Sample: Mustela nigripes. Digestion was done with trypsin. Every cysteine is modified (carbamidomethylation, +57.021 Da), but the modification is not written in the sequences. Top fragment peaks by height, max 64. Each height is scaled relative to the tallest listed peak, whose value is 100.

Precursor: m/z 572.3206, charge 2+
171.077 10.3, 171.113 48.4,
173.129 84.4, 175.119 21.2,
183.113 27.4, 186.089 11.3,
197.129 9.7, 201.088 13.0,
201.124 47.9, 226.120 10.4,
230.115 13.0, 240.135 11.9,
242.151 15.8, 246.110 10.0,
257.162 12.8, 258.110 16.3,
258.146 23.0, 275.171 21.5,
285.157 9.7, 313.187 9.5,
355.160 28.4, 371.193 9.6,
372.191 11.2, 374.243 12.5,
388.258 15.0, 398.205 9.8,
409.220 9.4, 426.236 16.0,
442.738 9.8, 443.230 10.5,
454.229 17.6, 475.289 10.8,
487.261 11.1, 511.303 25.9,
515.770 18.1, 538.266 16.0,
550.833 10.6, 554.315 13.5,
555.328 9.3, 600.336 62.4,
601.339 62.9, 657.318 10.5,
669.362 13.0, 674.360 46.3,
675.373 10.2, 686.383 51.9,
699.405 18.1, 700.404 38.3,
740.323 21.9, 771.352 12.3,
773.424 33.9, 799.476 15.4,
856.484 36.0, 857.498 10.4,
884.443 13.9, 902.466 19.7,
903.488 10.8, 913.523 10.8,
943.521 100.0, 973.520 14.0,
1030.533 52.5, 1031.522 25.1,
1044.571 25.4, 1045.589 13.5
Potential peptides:
1. VTSGLNPSIQK, near certain, 99%
PTMs: none; Calculated monoisotopic mass: 1142.6295 Da; Precursor mass error: -2.5 ppm; Backbone bonds with an ion: 8 of 10; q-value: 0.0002; Residues whose order the peaks leave open: N6-P7, Q10-K11
Ion assignments:
171.077 10.3 [none], 171.113 48.4 [none],
173.129 84.4 [a2], 175.119 21.2 [none],
183.113 27.4 [b2-H2O], 186.089 11.3 [none],
197.129 9.7 [none], 201.088 13.0 [none],
201.124 47.9 [b2], 226.120 10.4 [none],
230.115 13.0 [none], 240.135 11.9 [none],
242.151 15.8 [none], 246.110 10.0 [internal-TSG],
257.162 12.8 [y2-H2O], 258.110 16.3 [none],
258.146 23.0 [y2-NH3], 275.171 21.5 [y2],
285.157 9.7 [internal-GLN], 313.187 9.5 [none],
355.160 28.4 [none], 371.193 9.6 [none],
372.191 11.2 [internal-SGLN], 374.243 12.5 [none],
388.258 15.0 [y3], 398.205 9.8 [none],
409.220 9.4 [none], 426.236 16.0 [internal-PSIQ],
442.738 9.8 [none], 443.230 10.5 [none],
454.229 17.6 [none], 475.289 10.8 [y4],
487.261 11.1 [none], 511.303 25.9 [none],
515.770 18.1 [none], 538.266 16.0 [none],
550.833 10.6 [none], 554.315 13.5 [none],
555.328 9.3 [none], 600.336 62.4 [none],
601.339 62.9 [none], 657.318 10.5 [none],
669.362 13.0 [b7], 674.360 46.3 [none],
675.373 10.2 [none], 686.383 51.9 [y6],
699.405 18.1 [none], 700.404 38.3 [none],
740.323 21.9 [none], 771.352 12.3 [none],
773.424 33.9 [none], 799.476 15.4 [y7],
856.484 36.0 [y8], 857.498 10.4 [none],
884.443 13.9 [none], 902.466 19.7 [none],
903.488 10.8 [none], 913.523 10.8 [none],
943.521 100.0 [y9], 973.520 14.0 [none],
1030.533 52.5 [none], 1031.522 25.1 [none],
1044.571 25.4 [y10], 1045.589 13.5 [none]
Probable second peptide in the scan: IGAEVYHNLK/2 at m/z 572.31, with b2 171.113, b3 242.151, b4 371.193, y3 374.243, y4 511.303, y5 674.360, y9 1030.533